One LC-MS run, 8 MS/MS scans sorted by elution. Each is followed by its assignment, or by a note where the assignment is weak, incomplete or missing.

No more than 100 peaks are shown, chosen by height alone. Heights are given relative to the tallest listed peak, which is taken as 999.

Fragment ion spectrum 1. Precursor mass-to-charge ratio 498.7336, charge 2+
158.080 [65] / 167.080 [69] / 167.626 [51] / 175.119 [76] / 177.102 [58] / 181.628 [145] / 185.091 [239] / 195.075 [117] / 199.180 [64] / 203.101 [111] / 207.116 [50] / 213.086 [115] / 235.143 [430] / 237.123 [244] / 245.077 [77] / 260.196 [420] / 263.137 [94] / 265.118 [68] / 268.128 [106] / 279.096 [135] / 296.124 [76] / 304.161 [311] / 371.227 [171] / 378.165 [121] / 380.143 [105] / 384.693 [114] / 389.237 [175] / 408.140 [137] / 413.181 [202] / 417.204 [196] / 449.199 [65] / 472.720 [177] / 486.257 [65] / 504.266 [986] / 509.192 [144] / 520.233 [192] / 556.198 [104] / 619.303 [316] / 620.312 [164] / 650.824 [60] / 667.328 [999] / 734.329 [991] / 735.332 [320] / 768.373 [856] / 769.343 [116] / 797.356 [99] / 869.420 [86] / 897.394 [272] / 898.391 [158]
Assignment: no peptide assigned

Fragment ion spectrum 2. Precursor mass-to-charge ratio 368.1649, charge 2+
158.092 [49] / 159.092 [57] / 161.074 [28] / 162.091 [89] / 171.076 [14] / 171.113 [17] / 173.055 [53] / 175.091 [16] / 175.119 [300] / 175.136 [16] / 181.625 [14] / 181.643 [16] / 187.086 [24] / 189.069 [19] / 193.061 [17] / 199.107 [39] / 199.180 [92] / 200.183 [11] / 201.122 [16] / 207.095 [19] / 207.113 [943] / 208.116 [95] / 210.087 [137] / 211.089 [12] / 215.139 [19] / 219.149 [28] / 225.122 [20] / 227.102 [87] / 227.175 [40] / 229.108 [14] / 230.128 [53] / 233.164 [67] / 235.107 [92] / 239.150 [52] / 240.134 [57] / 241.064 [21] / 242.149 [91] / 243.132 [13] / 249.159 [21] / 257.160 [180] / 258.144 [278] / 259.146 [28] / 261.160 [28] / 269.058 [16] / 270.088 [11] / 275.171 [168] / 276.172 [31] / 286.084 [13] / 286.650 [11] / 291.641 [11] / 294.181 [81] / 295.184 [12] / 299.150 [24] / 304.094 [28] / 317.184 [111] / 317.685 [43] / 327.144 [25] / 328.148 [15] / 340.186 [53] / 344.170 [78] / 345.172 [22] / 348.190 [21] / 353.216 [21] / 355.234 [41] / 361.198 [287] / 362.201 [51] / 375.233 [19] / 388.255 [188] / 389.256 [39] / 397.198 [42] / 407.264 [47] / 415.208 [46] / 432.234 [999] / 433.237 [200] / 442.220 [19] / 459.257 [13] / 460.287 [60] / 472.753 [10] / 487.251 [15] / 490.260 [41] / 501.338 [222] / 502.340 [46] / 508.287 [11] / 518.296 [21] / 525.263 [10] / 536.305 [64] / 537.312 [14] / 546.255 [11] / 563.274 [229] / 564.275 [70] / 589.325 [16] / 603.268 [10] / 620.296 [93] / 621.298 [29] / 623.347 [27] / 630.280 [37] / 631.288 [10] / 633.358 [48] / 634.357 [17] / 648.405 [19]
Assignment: no confident match

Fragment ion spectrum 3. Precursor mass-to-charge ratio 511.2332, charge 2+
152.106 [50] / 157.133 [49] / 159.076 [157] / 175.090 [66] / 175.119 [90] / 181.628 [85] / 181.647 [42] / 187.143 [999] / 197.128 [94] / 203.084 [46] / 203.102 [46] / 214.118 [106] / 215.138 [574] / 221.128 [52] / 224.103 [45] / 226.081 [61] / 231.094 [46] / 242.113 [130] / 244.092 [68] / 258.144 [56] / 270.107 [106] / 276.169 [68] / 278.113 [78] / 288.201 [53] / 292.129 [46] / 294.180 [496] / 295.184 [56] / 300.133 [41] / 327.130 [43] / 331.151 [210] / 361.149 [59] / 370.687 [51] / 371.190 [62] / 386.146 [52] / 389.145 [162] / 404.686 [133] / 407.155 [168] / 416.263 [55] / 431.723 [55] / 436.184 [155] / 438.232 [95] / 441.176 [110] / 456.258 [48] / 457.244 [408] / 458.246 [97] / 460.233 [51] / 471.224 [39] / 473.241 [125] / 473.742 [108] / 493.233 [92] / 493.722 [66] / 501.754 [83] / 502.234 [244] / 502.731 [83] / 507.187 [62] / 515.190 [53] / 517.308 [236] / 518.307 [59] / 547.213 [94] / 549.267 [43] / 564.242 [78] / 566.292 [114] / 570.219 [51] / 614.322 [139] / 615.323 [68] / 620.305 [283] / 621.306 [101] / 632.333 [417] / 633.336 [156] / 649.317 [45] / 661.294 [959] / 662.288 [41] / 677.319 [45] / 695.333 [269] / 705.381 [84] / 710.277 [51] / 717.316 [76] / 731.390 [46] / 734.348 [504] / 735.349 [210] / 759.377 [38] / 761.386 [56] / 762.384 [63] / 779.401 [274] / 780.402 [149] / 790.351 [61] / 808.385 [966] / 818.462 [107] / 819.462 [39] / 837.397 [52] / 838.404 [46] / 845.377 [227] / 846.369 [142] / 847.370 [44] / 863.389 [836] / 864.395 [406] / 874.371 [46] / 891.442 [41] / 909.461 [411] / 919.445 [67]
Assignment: unidentified

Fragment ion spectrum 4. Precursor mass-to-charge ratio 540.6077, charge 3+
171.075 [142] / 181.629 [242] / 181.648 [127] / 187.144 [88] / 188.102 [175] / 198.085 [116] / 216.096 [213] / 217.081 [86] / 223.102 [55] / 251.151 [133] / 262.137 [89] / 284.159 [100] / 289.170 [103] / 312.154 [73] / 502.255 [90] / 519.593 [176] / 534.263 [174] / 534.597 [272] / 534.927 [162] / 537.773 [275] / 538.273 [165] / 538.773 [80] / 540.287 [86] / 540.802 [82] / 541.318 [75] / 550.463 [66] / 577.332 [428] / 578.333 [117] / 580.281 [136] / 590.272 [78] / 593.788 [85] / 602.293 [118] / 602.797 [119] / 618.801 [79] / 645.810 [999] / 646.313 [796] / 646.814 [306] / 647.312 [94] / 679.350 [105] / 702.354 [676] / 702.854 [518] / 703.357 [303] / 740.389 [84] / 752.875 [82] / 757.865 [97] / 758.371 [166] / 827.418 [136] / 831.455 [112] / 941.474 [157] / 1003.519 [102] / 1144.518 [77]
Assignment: LHNSQVNSYPLGYK
Est. probability: 90%
Assignments:
577.33 → y5
289.17 → y5++
740.39 → y6
827.42 → y7
941.47 → y8
251.15 → b2
580.28 → b5
679.35 → b6
618.80 → b11-NH3++
534.60 → precursor-H2O+++
534.93 → precursor-H2O+++ M+1
578.33 → y5 M+1

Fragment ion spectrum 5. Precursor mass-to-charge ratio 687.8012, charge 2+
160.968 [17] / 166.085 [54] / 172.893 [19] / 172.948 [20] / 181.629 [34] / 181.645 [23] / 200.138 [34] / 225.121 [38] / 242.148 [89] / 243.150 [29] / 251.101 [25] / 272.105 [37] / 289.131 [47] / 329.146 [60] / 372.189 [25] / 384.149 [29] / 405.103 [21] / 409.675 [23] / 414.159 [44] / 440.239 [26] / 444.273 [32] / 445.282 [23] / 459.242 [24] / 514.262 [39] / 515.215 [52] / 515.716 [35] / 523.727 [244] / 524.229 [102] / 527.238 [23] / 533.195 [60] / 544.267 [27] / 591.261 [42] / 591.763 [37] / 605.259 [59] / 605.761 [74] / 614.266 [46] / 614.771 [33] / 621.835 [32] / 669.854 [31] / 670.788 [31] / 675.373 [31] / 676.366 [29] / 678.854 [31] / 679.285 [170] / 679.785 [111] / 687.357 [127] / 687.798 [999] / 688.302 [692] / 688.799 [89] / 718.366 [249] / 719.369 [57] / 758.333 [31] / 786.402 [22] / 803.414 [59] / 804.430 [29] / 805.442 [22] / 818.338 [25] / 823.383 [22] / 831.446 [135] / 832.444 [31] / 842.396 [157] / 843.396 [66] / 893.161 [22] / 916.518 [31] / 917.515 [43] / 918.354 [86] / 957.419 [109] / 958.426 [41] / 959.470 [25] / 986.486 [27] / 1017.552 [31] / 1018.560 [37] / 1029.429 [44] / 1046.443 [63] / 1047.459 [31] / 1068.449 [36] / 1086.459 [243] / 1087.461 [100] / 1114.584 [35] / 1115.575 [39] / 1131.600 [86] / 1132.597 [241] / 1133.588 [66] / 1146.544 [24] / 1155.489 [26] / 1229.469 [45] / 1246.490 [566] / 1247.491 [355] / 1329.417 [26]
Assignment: none found

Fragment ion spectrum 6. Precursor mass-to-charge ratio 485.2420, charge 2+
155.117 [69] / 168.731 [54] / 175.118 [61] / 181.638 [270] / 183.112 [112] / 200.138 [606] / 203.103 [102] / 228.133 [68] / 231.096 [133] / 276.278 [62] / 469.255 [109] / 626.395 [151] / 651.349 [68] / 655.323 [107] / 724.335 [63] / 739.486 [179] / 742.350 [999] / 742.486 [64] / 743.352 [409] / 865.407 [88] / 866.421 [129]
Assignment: LNSFEGFR
Est. probability: 60%
Assignments:
175.12 → y1
655.32 → y5
742.35 → y6
228.13 → b2
724.34 → y6-H2O
200.14 → a2
743.35 → y6 M+1

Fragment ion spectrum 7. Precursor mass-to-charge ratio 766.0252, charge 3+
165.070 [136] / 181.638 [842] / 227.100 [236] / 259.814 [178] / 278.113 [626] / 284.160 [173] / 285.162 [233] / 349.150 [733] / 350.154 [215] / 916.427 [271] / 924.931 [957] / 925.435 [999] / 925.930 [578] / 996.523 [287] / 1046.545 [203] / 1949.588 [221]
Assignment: YNAVPEWQNHYLDYNELK
Est. probability: 60%
Assignments:
924.93 → y14++
278.11 → b2
349.15 → b3
916.43 → y14-NH3++
350.15 → b3 M+1
925.44 → y14++ M+1
925.93 → y14++ M+2

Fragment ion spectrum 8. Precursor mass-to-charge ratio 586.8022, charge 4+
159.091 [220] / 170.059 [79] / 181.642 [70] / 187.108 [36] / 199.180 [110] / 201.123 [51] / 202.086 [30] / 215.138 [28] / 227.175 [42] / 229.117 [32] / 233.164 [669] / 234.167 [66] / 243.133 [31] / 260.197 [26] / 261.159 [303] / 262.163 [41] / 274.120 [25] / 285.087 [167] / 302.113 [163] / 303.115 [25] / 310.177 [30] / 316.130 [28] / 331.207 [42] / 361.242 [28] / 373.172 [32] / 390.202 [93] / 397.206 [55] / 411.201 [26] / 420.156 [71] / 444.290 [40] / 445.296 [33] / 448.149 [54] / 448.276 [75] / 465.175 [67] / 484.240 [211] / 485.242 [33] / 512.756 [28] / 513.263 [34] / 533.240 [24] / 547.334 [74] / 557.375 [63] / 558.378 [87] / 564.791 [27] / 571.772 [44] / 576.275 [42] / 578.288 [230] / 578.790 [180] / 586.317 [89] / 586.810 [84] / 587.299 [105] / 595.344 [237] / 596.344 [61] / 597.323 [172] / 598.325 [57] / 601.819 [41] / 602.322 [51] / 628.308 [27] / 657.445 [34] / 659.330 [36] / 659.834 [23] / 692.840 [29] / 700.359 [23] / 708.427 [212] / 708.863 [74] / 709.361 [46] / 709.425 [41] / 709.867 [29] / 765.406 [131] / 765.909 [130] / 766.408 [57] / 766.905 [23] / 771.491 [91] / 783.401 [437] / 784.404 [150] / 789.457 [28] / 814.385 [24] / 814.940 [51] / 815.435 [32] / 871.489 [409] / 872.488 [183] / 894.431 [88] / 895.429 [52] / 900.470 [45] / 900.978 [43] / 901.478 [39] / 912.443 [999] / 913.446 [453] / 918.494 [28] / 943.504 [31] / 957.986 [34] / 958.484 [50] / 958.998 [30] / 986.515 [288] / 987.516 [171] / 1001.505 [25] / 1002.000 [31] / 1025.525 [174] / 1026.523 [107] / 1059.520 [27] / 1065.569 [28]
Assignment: no peptide assigned
Seems to contain ions of: FLEWISSYK, 2+, precursor 586.80. Ions: b2 261.16, y2 310.18, b3 390.20, y3 397.21, y4 484.24, y5 597.32, y6 783.40, y7 912.44, y8 1025.53

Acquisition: The biological material was derived from Saccharomyces cerevisiae. Proteins were digested with trypsin. The mass spectrometer used was Orbitrap Eclipse, with HCD as the fragmentation method.